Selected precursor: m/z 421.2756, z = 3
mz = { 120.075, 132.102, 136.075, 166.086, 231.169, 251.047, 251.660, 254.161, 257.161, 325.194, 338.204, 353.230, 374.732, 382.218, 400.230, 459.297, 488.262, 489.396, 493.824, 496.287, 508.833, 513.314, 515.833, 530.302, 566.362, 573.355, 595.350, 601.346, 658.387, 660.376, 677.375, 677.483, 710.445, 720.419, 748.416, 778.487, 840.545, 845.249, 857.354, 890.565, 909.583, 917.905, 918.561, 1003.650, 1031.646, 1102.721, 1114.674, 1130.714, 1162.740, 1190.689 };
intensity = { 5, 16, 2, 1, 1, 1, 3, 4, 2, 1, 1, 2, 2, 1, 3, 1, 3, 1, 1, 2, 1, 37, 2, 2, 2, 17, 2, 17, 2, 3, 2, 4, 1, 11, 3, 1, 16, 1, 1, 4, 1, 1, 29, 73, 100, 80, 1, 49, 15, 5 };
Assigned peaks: 132.102 = y1, 231.169 = y2, 254.161 = int PR, 353.230 = b3, 374.732 = b7^2, 573.355 = y11-NH3^2, 890.565 = a9, 909.583 = y9, 918.561 = b9, 1003.650 = a10, 1031.646 = b10, 1102.721 = a11, 1130.714 = b11, 1162.740 = y11
Possible identities:
  VPRPAARVALVL (0.99)
Chemical formula: C58H104N18O13 | Cleavages seen: 6 of 11 | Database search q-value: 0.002 | Protein's organism: Homo sapiens | Observed mass: 1260.805 Da | Order not fixed by the main ion series: P2-R3, P4-R7, V8-A9

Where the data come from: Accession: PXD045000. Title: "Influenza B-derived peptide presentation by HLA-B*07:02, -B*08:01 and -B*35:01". The sample comes from Homo sapiens. Cryomilled cell lysis, HLA-I immunoaffinity purification with W6/32, acid elution, RP-HPLC fractionation pooled into 9 pools, iRT peptides spiked; DDA LC-MS/MS on Q Exactive Plus. Experimental condition: strain: C1R.B*07:02; material: B-lymphoblastoid cells; genotype: transfected with HLA-B*07:02; treatment: uninfected; extract: HLA class I peptides immunopurified with W6/32 antibody; fraction: pool 3. Protease treatment was omitted before the peptides were measured.